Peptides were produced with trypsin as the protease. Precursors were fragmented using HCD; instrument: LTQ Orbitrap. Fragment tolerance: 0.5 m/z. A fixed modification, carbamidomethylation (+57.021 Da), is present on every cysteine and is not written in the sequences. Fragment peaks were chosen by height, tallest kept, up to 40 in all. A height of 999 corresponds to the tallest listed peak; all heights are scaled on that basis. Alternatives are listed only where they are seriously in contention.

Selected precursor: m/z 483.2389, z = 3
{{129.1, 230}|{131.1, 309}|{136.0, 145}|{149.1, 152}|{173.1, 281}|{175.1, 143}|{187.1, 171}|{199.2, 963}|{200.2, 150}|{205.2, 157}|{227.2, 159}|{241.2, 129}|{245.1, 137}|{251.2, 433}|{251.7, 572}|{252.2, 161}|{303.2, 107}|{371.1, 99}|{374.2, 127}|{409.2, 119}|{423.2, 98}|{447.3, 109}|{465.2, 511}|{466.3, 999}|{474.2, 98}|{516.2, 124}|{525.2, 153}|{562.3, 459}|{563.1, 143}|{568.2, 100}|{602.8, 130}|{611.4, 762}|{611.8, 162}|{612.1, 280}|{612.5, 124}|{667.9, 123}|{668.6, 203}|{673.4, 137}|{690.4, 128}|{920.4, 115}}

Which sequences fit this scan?
1. LLGDEDDQSTAKR | 99%

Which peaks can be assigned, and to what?
a2 (199.2), y11 2+ (611.4), y5 (562.3), b2 (227.2), y9 2+ (525.2), y1 (175.1), y5 isotope (563.1), y6-NH3 (673.4), y6 (690.4), y3 (374.2), y12 2+ (667.9), y8 (920.4), y2 (303.2)

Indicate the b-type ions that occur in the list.
b2.

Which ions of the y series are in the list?
y1, y2, y3, y5, y6, y8, y9, y11 and y12.

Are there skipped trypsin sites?
Cleavage did not occur after K12; the total is 1.